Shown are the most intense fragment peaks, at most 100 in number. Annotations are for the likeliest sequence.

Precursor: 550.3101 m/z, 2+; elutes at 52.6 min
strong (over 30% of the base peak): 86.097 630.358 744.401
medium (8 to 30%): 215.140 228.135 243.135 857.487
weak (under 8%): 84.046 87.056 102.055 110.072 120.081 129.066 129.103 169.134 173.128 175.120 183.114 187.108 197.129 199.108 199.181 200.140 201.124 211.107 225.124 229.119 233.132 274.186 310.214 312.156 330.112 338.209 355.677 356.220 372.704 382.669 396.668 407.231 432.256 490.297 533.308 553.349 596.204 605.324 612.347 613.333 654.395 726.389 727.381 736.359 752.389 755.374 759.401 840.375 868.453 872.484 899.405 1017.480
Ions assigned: {"y1 +R": 175.120, "y2 +V": 274.186, "y4 +GT": 432.256, "y5 +T": 533.308, "y6 +P": 630.358, "y7 +N": 744.401, "y7²⁺": 372.704, "y8 +L": 857.487, "b2 +EL": 243.135, "b3 +L": 356.220, "y6-H2O": 612.347, "y6-NH3": 613.333, "y7-H2O": 726.389, "y7-NH3": 727.381, "b2-H2O": 225.124, "b3-H2O": 338.209, "a1": 102.055, "a2": 215.140, "internal-TV-CO": 173.128, "internal-TV-H2O": 183.114, "internal-PT": 199.108, "internal-LN-CO": 200.140, "internal-TV": 201.124, "internal-LN": 228.135, "imm(E-H2O)": 84.046, "imm(L/I)": 86.097, "imm(N)": 87.056}
Best match: ELLNPTGTVR (0.99)
Chemical formula: C47H82N14O16
Calculated monoisotopic mass: 1098.6033 Da
Precursor error: +2.1 ppm
Explained intensity: 80%
Cleavages seen: 7 of 9
Organism: Homo sapiens

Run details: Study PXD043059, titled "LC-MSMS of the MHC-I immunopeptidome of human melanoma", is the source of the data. The analysed material came from Homo sapiens. Sample details: extract: MHC class I immunoprecipitated peptides. No protease step here; the peptides were measured undigested. MS instrument: orbitrap.